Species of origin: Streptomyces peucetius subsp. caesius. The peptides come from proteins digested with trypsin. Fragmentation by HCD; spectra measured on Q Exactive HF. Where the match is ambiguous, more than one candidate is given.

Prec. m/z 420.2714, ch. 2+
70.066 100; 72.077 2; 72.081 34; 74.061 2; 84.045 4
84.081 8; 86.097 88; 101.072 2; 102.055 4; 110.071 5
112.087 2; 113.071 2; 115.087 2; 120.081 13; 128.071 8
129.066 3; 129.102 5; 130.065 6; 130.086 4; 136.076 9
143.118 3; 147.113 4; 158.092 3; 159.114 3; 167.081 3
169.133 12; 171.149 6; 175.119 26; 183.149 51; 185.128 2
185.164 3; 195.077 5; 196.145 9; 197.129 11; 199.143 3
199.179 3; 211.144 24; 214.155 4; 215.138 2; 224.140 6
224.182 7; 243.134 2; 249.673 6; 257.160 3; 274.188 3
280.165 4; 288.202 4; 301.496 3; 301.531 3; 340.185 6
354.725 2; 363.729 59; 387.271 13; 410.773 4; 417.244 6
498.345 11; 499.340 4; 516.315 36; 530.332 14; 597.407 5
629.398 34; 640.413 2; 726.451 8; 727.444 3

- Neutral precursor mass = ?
  838.528 Da, obtained as 2 × (m/z − 1.00728).

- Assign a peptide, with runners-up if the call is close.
  LPLEIVR
Probability: 99%
Alternative assignments: -

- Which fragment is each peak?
  70.066 (imm. P), 86.097 (imm. L/I), 363.729 (y6 2+), 183.149 (a2), 516.315 (y4), 629.398 (y5), 72.081 (imm. V), 175.119 (y1), 211.144 (b2), 387.271 (y3), 726.451 (y6), 340.185 (internal PLE), 102.055 (imm. E), 84.045 (imm. E-H2O), 158.092 (y1-NH3), 274.188 (y2), 257.160 (y2-NH3), 112.087 (imm. R-NH3), 215.138 (internal LE-CO), 354.725 (y6-H2O 2+), 243.134 (internal LE)